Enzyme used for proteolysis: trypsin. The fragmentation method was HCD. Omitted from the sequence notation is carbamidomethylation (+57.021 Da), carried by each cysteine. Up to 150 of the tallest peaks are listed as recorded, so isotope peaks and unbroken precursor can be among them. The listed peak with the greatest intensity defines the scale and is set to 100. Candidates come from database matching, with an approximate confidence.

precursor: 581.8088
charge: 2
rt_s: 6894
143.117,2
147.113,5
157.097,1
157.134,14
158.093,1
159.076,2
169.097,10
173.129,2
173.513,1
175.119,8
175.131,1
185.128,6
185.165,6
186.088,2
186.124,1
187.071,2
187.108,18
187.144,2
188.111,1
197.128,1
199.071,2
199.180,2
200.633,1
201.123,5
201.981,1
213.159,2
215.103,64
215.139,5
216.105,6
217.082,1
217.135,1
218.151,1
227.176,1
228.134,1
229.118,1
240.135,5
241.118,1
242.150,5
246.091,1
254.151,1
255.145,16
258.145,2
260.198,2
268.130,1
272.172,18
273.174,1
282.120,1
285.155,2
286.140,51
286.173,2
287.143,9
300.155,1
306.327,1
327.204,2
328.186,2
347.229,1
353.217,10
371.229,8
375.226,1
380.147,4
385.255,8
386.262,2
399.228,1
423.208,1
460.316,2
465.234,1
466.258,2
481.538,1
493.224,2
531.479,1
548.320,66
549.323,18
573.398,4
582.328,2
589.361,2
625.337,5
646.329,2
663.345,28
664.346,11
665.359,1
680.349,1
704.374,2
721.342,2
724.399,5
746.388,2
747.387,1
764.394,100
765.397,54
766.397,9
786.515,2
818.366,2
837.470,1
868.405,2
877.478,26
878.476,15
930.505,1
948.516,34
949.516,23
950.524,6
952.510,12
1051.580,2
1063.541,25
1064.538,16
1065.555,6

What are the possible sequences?
VDAITDYLPR (99%)

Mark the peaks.
mz,ion
175.119,y1
272.172,y2
385.255,y3
548.320,y4
663.345,y5
764.394,y6
877.478,y7
948.516,y8
1063.541,y9
215.103,b2
286.140,b3
399.228,b4
158.093,y1-NH3
255.145,y2-NH3
746.388,y6-H2O
930.505,y8-H2O
268.130,b3-H2O
187.108,a2
258.145,a3
371.229,a4
157.134,int AI-CO
159.076,int DA-CO
185.128,int AI
187.071,int DA
187.144,int IT-CO
197.128,int IT-H2O
199.071,int TD-H2O
215.139,int IT
217.082,int TD
300.155,int DAI
380.147,int TDY
188.111,a2+i
216.105,b2+i
273.174,y2+i
287.143,b3+i
386.262,y3+i
549.323,y4+i
664.346,y5+i
747.387,y6-H2O+i
765.397,y6+i
766.397,y6+2i
878.476,y7+i
949.516,y8+i
950.524,y8+2i
1064.538,y9+i

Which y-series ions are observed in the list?
y1, y2, y3, y4, y5, y6, y7, y8 and y9.

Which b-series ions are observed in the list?
b2, b3 and b4.